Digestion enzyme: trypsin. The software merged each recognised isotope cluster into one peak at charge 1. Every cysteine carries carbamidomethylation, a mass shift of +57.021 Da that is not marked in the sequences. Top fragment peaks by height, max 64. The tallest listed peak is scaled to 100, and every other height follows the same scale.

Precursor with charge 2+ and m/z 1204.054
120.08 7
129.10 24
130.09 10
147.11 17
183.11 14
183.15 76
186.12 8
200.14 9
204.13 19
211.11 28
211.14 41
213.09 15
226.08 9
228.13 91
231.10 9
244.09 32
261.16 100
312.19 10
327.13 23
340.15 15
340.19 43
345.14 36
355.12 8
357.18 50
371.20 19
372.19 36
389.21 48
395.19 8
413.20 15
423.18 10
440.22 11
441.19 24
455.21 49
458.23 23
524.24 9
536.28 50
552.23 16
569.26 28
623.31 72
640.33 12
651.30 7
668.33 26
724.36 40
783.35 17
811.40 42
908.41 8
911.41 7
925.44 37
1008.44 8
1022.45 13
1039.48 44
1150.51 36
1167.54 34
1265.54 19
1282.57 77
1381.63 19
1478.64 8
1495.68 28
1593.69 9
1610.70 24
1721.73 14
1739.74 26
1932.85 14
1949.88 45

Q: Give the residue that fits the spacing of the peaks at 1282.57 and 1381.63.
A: The two peaks differ by 99.06; this matches valine (V), residue mass 99.07.

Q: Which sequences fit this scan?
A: {"LNETPIEDNVDQNNSTSFQGGK": 0.99}

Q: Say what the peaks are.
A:
y3 261.16
b2 228.13
y12 1282.57
int PI-CO 183.15
y6 623.31
b3 357.18
y5 536.28
int PIED 455.21
y4 389.21
y18 1949.88
y10 1039.48
int PIE 340.19
y8 811.40
int PI 211.14
y7 724.36
y9 925.44
int NET 345.14
y4-NH3 372.19
y11-NH3 1150.51
y11 1167.54
int NE 244.09
b2-NH3 211.11
int PIEDN 569.26
y14 1495.68
y16 1739.74
int PIEDNV 668.33
y15 1610.70
y1-H2O 129.10
b4-NH3 441.19
int NET-H2O 327.13
y12-NH3 1265.54
y2 204.13
y4-H2O 371.20
y13 1381.63
y1 147.11
b3-NH3 340.15
int ET-H2O 213.09
y18-NH3 1932.85
y16-H2O 1721.73
y10-NH3 1022.45
y1-NH3 130.09
int TPI 312.19
y15-NH3 1593.69
a2 200.14
int ET 231.10
int NE-H2O 226.08
y14-NH3 1478.64
y2-H2O 186.12
y9-NH3 908.41
Imm-F 120.08

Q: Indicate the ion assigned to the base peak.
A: m/z 261.16 is due to y3, that is, the last 3 residues (GGK), charge 1+.

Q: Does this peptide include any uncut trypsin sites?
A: None were missed.

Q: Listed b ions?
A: b2 and b3.

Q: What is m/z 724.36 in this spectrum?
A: The peak at m/z 724.36 belongs to y7, i.e. the last 7 residues (TSFQGGK), charge 1+.